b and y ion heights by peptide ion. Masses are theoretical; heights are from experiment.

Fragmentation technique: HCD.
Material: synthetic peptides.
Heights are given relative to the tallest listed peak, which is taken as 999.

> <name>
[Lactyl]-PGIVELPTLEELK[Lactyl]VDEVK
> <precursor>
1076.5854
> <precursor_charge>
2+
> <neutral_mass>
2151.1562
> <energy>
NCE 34
# ProductMz	abundance	label
147.113	132	y1
170.081	72	b1
227.103	146	b2
340.187	999	b3
439.255	533	b4
490.251	97	y4
568.298	210	b5
589.319	143	y5
789.435	95	y6
1031.562	71	y8
1160.604	87	y9
1471.789	407	y12
1713.916	65	y14
END

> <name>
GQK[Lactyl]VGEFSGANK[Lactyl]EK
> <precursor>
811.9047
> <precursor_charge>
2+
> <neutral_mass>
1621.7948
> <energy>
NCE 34
# ProductMz	abundance	label
147.113	88	y1
186.087	175	b2
276.155	39	y2
386.203	999	b3
476.271	140	y3
485.272	49	b4
590.314	150	y4
661.352	57	y5
718.373	195	y6
805.405	247	y7
952.473	321	y8
1081.516	97	y9
1138.537	939	y10
1237.606	378	y11
1437.722	72	y12
END

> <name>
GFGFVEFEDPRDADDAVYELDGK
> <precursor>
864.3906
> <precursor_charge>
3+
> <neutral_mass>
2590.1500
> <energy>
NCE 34
# ProductMz	abundance	label
147.113	71	y1
204.134	451	y2
205.097	405	b2
262.119	385	b3
319.161	300	y3
409.187	83	b4
432.245	199	y4
508.255	22	b5
561.288	120	y5
637.298	11	b6
724.351	193	y6
782.368	999	y14²⁺
784.366	8	b7
823.420	36	y7
839.881	12	y15²⁺
894.457	76	y8
904.403	16	y16²⁺
977.937	107	y17²⁺
1009.484	49	y9
1042.458	150	y18²⁺
1091.992	114	y19²⁺
1124.511	14	y10
1165.527	16	y20²⁺
1194.037	50	y21²⁺
1194.519	74	b21²⁺
1195.548	34	y11
1281.590	13	b11
1310.575	23	y12
1396.617	8	b12
1563.729	72	y14
END

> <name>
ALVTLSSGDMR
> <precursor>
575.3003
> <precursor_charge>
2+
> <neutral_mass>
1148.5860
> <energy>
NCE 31
# ProductMz	abundance	label
175.119	124	y1
185.128	999	b2
283.124	1	y5²⁺
284.197	227	b3
306.159	676	y2
326.640	3	y6²⁺
383.182	27	y7²⁺
385.245	166	b4
421.186	19	y3
433.705	8	y8²⁺
478.208	105	y4
483.240	10	y9²⁺
498.329	18	b5
539.782	5	y10²⁺
565.240	241	y5
585.361	7	b6
652.272	943	y6
729.414	1	b8
765.356	512	y7
844.441	6	b9
866.404	988	y8
965.472	357	y9
1078.556	3	y10
END

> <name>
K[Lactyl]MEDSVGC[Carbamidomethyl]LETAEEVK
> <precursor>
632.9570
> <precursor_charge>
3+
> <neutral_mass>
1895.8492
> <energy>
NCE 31
# ProductMz	abundance	label
147.113	348	y1
246.181	355	y2
288.155	69	y5²⁺
332.164	306	b2
338.679	27	y6²⁺
375.224	200	y3
381.671	60	b6²⁺
410.181	112	b7²⁺
459.743	11	y8²⁺
461.206	183	b3
504.266	250	y4
539.758	22	y9²⁺
568.269	22	y10²⁺
575.304	336	y5
576.233	361	b4
617.803	39	y11²⁺
663.265	459	b5
676.351	874	y6
718.832	1	y13²⁺
762.334	199	b6
805.394	999	y7
819.355	153	b7
848.874	37	y15²⁺
918.478	518	y8
1135.530	69	y10
END

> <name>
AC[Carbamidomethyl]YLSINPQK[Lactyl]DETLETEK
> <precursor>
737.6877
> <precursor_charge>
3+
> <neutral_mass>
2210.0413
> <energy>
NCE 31
# ProductMz	abundance	label
147.113	607	y1
276.155	259	y2
377.203	363	y3
395.138	48	b3
506.246	321	y4
582.785	102	y9²⁺
619.330	169	y5
646.814	91	y10²⁺
695.341	999	y11²⁺
708.339	43	b6
720.377	318	y6
752.362	138	y12²⁺
849.420	341	y7
852.420	81	y14²⁺
964.447	906	y8
990.494	14	y16²⁺
1032.975	25	b17²⁺
1164.563	588	y9
1292.622	49	y10
1389.674	302	y11
1491.678	44	b12
END

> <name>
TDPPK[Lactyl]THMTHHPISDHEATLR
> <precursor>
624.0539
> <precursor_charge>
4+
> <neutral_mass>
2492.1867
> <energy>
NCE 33
# ProductMz	abundance	label
175.119	140	y1
217.082	386	b2
288.203	32	y2
314.135	11	b3
363.698	178	y6²⁺
380.200	23	y10³⁺
389.251	98	y3
421.212	22	y7²⁺
425.886	88	y11³⁺
460.288	462	y4
464.728	131	y8²⁺
471.573	35	y12³⁺
505.255	18	y13³⁺
521.270	93	y9²⁺
548.935	47	y14³⁺
569.796	999	y10²⁺
589.330	357	y5
594.622	30	y15³⁺
628.304	43	y16³⁺
638.326	227	y11²⁺
695.009	111	y17³⁺
706.855	39	y12²⁺
726.389	322	y6
727.360	652	y18³⁺
757.379	63	y13²⁺
759.711	715	y19³⁺
822.899	63	y14²⁺
841.416	80	y7
891.429	85	y15²⁺
928.448	434	y8
941.952	137	y16²⁺
1041.532	124	y9
1042.010	59	y17²⁺
1090.537	57	y18²⁺
1138.585	993	y10
1275.644	53	y11
1412.703	14	y12
END

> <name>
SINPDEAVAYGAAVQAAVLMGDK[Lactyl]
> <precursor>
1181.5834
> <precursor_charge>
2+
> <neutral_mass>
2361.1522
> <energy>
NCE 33
# ProductMz	abundance	label
201.123	452	b2
315.166	999	b3
412.219	84	b4
527.246	99	b5
656.289	333	b6
727.326	393	b7
733.371	182	y14²⁺
826.394	236	b8
897.431	175	b9
END

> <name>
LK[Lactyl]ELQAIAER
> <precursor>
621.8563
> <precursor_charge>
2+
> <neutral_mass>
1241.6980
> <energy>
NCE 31
# ProductMz	abundance	label
175.119	999	y1
304.162	215	y2
314.207	847	b2
375.199	254	y3
443.250	355	b3
465.256	15	y8²⁺
470.279	21	b8²⁺
488.283	176	y4
556.334	29	b4
559.320	300	y5
687.378	210	y6
800.462	300	y7
929.505	745	y8
END